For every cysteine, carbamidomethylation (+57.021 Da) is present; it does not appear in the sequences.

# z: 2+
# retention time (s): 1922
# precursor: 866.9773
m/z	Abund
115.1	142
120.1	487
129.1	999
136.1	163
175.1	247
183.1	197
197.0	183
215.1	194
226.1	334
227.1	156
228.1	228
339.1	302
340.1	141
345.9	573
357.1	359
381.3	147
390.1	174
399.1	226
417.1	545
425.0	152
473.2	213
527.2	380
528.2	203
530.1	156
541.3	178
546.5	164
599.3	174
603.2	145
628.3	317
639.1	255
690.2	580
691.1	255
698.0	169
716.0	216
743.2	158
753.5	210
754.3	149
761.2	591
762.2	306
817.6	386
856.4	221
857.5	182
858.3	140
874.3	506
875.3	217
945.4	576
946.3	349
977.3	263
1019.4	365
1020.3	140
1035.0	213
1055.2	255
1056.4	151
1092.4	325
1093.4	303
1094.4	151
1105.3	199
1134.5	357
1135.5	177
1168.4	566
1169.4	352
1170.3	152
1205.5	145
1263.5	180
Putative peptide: VKELEDYLDNLLLR
How sure: very high
Formula: C78H129N19O25 | Calculated mass: 1731.9407 Da | Mass error: -0.4 ppm | Bonds covered: 10 of 13 | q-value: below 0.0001 | Source protein: Rab11 interacting protein, isoform A (Rip11, Q9VWS3) | Protein's organism: Drosophila melanogaster
Fragment assignments: 136.1: imm Y; 175.1: y1; 228.1: b2; 339.1: b3-H2O; 357.1: b3; 599.3: b5; 628.3: y5; 743.2: y6; 753.5: y12(2+); 817.6: y13(2+); 856.4: y7; 1019.4: y8; 1020.3: y8+i; 1105.3: b9; 1134.5: y9; 1135.5: y9+i; 1263.5: y10

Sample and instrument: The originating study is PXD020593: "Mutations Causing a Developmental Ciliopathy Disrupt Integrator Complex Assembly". Species in the dataset: Drosophila melanogaster and Homo sapiens. Sample details: strain: S2. Peptides were produced with trypsin as the protease. The data come from Orbitrap Fusion. MS2 resolution: low (0.5 m/z tolerance).